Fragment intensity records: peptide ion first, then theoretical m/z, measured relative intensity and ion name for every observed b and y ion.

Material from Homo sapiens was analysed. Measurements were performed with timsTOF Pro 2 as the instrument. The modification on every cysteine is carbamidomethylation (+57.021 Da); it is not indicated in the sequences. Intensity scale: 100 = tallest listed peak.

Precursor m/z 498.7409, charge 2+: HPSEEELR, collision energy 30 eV
MZ=235.12|INT=100 (b2+); MZ=288.20|INT=90 (y2+); MZ=546.29|INT=44 (y4+); MZ=675.33|INT=46 (y5+)
MZ=709.28|INT=24 (b6+); MZ=762.36|INT=56 (y6+); MZ=822.36|INT=40 (b7+); MZ=859.42|INT=78 (y7+)

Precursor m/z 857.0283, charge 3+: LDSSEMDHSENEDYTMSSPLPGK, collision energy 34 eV
MZ=301.19|INT=66 (y3+); MZ=459.24|INT=100 (y9++); MZ=511.32|INT=61 (y5+); MZ=598.36|INT=14 (y6+)
MZ=685.39|INT=78 (y7+); MZ=687.76|INT=78 (b12++); MZ=745.27|INT=34 (b13++); MZ=784.35|INT=66 (y14++)
MZ=816.43|INT=14 (y8+); MZ=826.80|INT=70 (b14++); MZ=877.33|INT=30 (b15++); MZ=917.48|INT=73 (y9+)
MZ=942.85|INT=31 (b16++); MZ=986.36|INT=50 (b17++); MZ=1029.88|INT=36 (b18++); MZ=1134.95|INT=93 (b20++)
MZ=1195.57|INT=14 (y11+); MZ=1374.51|INT=38 (b12+)

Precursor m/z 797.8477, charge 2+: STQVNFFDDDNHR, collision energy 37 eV
MZ=312.18|INT=29 (y2+); MZ=317.15|INT=66 (b3+); MZ=416.21|INT=70 (b4+); MZ=426.22|INT=52 (y3+)
MZ=530.26|INT=40 (b5+); MZ=541.25|INT=48 (y4+); MZ=656.27|INT=30 (y5+); MZ=677.33|INT=74 (b6+)
MZ=771.30|INT=60 (y6+); MZ=824.39|INT=14 (b7+); MZ=918.37|INT=100 (y7+); MZ=1065.44|INT=34 (y8+)
MZ=1179.48|INT=78 (y9+); MZ=1278.55|INT=44 (y10+)

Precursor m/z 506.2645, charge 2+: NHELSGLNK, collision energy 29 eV
MZ=252.11|INT=70 (b2+); MZ=261.16|INT=61 (y2+); MZ=374.24|INT=17 (y3+); MZ=381.15|INT=100 (b3+)
MZ=431.26|INT=11 (y4+); MZ=494.24|INT=41 (b4+); MZ=518.29|INT=61 (y5+); MZ=581.27|INT=23 (b5+)
MZ=631.38|INT=43 (y6+); MZ=638.29|INT=80 (b6+); MZ=751.37|INT=50 (b7+); MZ=760.42|INT=75 (y7+)
MZ=865.42|INT=15 (b8+); MZ=897.48|INT=3 (y8+)

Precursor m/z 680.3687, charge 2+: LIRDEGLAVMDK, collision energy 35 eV
MZ=262.14|INT=57 (y2+); MZ=383.28|INT=11 (b3+); MZ=393.18|INT=100 (y3+); MZ=492.25|INT=47 (y4+)
MZ=498.30|INT=54 (b4+); MZ=563.29|INT=47 (y5+); MZ=627.35|INT=20 (b5+); MZ=684.37|INT=49 (b6+)
MZ=733.39|INT=25 (y7+); MZ=797.45|INT=50 (b7+); MZ=862.43|INT=26 (y8+); MZ=868.49|INT=42 (b8+)
MZ=967.56|INT=60 (b9+); MZ=1098.60|INT=10 (b10+); MZ=1213.62|INT=10 (b11+)

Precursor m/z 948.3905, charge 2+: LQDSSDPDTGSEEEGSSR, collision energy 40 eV
MZ=349.18|INT=20 (y3+); MZ=357.18|INT=49 (b3+); MZ=406.20|INT=57 (y4+); MZ=531.24|INT=47 (b5+)
MZ=646.27|INT=75 (b6+); MZ=664.29|INT=24 (y6+); MZ=743.32|INT=39 (b7+); MZ=793.33|INT=22 (y7+)
MZ=880.36|INT=20 (y8+); MZ=937.39|INT=100 (y9+); MZ=1016.42|INT=25 (b10+); MZ=1153.46|INT=20 (y11+)
MZ=1250.51|INT=25 (y12+)

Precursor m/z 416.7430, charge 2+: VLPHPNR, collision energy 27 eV
MZ=289.16|INT=5 (y2+); MZ=386.21|INT=85 (y3+); MZ=523.27|INT=45 (y4+); MZ=620.33|INT=100 (y5+)
MZ=733.41|INT=2 (y6+)

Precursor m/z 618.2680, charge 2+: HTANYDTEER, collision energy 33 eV
MZ=239.11|INT=96 (b2+); MZ=304.16|INT=96 (y2+); MZ=310.15|INT=75 (b3+); MZ=534.25|INT=100 (y4+)
MZ=649.28|INT=42 (y5+); MZ=702.28|INT=69 (b6+); MZ=812.34|INT=44 (y6+); MZ=926.39|INT=21 (y7+)
MZ=932.37|INT=25 (b8+); MZ=997.42|INT=65 (y8+); MZ=1098.47|INT=27 (y9+)

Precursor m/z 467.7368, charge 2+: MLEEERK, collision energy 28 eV
MZ=245.13|INT=32 (b2+); MZ=303.21|INT=24 (y2+); MZ=432.26|INT=11 (y3+); MZ=503.22|INT=11 (b4+)
MZ=561.30|INT=24 (y4+); MZ=690.34|INT=100 (y5+); MZ=803.43|INT=25 (y6+)